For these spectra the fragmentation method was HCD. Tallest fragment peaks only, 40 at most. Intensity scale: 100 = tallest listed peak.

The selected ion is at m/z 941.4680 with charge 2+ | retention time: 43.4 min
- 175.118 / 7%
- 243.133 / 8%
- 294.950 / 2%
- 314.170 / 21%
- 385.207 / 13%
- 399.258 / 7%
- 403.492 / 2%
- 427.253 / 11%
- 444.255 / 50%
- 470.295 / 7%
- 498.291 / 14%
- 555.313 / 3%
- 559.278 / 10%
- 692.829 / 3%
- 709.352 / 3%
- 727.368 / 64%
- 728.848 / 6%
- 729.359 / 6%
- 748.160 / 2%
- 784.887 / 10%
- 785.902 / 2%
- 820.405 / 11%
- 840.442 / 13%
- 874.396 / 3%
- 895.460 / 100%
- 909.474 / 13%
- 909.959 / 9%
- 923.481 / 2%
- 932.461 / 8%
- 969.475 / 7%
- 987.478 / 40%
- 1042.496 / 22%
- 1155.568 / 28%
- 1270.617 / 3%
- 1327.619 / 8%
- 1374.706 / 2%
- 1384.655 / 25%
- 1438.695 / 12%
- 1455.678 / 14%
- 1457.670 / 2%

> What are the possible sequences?
1. LEALAGGDLM[+15.9949]PAPADPTAR, 0.99

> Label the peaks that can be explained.
ion	m/z
y9	895.460
b8	727.368
y4	444.255
b10	987.478
b12	1155.568
y14	1384.655
y10	1042.496
b3	314.170
b5	498.291
y15	1455.678
int EALA	385.207
precursor-CH4SO²⁺	909.474
b9	840.442
b15	1438.695
b4	427.253
y17²⁺	820.405
y16²⁺	784.887
y5	559.278
b2	243.133
precursor-H2O²⁺	932.461
y13	1327.619
a5	470.295
b10-H2O	969.475
y1	175.118
a4	399.258
b6	555.313
y14²⁺	692.829
b8-H2O	709.352
y12	1270.617
b10-CH4SO	923.481

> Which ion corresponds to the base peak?
Peak m/z 895.460 -> y9: the last 9 residues (PAPADPTAR), charge 1+.

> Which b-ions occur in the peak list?
b2, b3, b4, b5, b6, b8, b9, b10, b12 and b15.

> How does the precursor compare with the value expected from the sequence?
Since the calculated m/z is 941.4724, the error works out to -4.7 ppm.

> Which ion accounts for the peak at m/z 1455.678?
For m/z 1455.678, the assignment is y15: the last 15 residues (AGGDLMPAPADPTAR), charge 1+.